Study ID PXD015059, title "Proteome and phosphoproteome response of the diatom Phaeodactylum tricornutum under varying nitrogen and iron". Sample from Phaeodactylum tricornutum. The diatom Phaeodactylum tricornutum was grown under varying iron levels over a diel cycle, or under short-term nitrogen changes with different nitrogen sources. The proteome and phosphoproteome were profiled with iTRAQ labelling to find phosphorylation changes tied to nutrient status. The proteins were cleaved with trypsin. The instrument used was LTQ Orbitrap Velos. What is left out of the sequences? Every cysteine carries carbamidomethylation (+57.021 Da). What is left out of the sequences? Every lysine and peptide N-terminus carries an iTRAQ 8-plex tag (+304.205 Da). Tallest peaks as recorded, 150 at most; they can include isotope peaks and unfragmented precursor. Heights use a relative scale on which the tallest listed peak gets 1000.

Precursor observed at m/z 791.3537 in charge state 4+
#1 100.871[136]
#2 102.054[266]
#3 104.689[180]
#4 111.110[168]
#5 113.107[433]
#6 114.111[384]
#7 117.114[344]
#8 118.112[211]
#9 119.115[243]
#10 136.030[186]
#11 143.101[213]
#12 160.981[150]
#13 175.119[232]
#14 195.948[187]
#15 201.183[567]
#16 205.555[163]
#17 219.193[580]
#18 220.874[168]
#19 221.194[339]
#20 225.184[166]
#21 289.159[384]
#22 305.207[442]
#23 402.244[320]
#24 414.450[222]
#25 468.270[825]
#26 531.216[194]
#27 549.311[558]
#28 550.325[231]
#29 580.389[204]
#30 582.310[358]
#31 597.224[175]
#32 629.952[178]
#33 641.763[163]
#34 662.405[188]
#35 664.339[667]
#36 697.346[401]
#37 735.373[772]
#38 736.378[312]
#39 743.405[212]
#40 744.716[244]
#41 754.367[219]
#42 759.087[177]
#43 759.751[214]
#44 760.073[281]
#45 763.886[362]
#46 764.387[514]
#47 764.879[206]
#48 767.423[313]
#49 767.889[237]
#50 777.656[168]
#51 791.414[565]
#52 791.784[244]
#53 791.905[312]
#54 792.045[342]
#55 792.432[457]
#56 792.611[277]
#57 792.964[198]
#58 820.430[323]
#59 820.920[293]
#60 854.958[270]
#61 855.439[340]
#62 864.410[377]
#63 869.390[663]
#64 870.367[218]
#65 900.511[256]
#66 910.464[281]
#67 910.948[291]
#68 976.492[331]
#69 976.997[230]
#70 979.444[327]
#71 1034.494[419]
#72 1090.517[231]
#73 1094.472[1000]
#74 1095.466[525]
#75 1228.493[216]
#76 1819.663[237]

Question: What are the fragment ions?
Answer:
175.119,y1
289.159,y2
402.244,y3
549.311,y4
664.339,y5
735.373,y6
864.410,y7
979.444,y8
1094.472,y9
763.886,y10^2+
820.430,y11^2+
468.270,b1
582.310,b2
697.346,b3
754.367,b4
869.390,b5
1228.493,b8
976.492,y14-H3PO4^2+
102.054,immonium E
113.107,tag reporter
114.111,tag reporter
117.114,tag reporter
118.112,tag reporter
119.115,tag reporter
736.378,y6 M+1
764.387,y10^2+ M+1
976.997,y14-H3PO4^2+ M+1
1095.466,y9 M+1

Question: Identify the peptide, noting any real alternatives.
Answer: YNDGDEDDQS[Phospho]LKDDEADFINR
ID confidence: 99%

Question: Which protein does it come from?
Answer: Uncharacterized protein (PTTT1_LOCUS18679, A0A8J9TK70), residues 37 to 57.

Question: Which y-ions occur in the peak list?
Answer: y1, y2, y3, y4, y5, y6, y7, y8, y9, y10 and y11.

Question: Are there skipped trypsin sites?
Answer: The peptide has 1, after K12.